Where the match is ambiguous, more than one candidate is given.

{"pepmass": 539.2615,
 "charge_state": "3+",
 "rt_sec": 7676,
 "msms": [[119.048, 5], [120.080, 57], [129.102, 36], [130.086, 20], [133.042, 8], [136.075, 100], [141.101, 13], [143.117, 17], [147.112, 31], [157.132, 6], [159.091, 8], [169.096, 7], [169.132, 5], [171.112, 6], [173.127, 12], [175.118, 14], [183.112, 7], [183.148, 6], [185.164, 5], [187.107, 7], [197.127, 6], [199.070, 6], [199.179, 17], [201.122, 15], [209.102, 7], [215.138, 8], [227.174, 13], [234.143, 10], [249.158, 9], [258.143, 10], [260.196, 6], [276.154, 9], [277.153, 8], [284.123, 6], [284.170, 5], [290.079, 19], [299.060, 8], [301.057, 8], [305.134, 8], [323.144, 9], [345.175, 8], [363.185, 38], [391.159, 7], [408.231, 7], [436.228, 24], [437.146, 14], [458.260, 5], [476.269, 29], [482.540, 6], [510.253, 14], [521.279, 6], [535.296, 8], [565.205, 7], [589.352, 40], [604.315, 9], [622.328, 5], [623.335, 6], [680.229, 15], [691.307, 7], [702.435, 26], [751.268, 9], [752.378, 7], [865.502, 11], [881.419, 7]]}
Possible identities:
#1 C[+57.0215]EFQDAYLLLSEK	99%
Mods: carbamidomethylation on C1; Chemical formula: C72H110N16O24S; Theoretical neutral mass: 1614.7600 Da; Bond coverage: 11 of 12; Precursor neutral mass: 1614.763 Da
What each peak is: {"120.080": "immonium F", "129.102": "y1-H2O", "130.086": "y1-NH3", "133.042": "a1", "136.075": "immonium Y", "147.112": "y1", "173.127": "int LS-CO", "183.112": "int LS-H2O", "199.179": "int LL-CO", "201.122": "int LS", "227.174": "int LL", "249.158": "int YL-CO", "258.143": "y2-H2O", "276.154": "y2", "277.153": "int YL", "290.079": "b2", "345.175": "y3-H2O", "363.185": "y3", "391.159": "int FQD", "437.146": "b3", "458.260": "y4-H2O", "476.269": "y4", "565.205": "b4", "589.352": "y5", "680.229": "b5", "702.435": "y6", "751.268": "b6", "865.502": "y7"}

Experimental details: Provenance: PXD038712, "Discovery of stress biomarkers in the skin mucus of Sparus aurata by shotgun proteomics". organism=Sparus aurata. Sample details: material: skin mucus; treatment: hypoxia. Digestion was done with trypsin. The instrument in this experiment was Q Exactive.